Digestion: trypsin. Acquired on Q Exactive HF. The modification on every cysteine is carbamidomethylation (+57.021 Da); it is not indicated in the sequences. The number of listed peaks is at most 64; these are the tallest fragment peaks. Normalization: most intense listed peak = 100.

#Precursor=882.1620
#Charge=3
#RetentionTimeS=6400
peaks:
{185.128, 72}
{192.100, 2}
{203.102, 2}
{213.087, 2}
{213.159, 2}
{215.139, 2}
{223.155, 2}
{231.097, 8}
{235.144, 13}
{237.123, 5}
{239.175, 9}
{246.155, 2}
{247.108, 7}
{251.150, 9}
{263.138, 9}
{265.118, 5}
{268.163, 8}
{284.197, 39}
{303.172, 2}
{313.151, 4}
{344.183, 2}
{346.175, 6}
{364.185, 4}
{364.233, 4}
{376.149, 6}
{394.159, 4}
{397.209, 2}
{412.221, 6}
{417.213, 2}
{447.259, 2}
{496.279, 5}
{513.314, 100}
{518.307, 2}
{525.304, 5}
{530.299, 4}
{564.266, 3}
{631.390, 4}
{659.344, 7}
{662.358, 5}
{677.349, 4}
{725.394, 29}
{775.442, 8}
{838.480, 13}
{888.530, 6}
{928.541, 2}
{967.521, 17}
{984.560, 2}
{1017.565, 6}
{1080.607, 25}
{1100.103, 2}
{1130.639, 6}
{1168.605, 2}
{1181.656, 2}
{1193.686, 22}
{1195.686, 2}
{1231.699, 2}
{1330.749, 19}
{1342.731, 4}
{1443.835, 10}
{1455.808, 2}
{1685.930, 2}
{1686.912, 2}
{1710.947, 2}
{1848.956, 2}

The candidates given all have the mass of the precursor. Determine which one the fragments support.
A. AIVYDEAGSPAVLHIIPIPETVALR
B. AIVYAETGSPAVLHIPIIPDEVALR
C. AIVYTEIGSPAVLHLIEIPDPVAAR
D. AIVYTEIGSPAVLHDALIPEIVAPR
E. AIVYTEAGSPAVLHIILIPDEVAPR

The answer is C. Ion matches (b and y): 3 for A, 4 for B, 14 for C, 8 for D and 5 for E.

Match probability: 99%
Assignments: 513.314 y5; 185.128 b2; 284.197 b3; 725.394 y7; 1080.607 y10; 1193.686 y11; 1330.749 y12; 967.521 y9; 838.480 y8; 235.144 int. VY-CO; 1443.835 y13; 263.138 int. VY; 251.150 int. LH; 268.163 int. PAV; 231.097 int. TE; 247.108 int. YT-H2O; 659.344 b6-H2O; 376.149 int. YTE-H2O; 346.175 int. VYT-H2O; 265.118 int. YT; 237.123 int. YT-CO; 631.390 int. PAVLHL; 530.299 b5-H2O; 677.349 b6; 394.159 int. YTE; 364.233 int. LHL; 364.185 int. VYT; 313.151 int. GSPA; 213.087 int. PD; 246.155 y2; 223.155 int. LH-CO; 447.259 b4; 213.159 int. IV; 984.560 y19²⁺; 344.183 int. TEI; 203.102 int. TE-CO; 518.307 int. PAVLH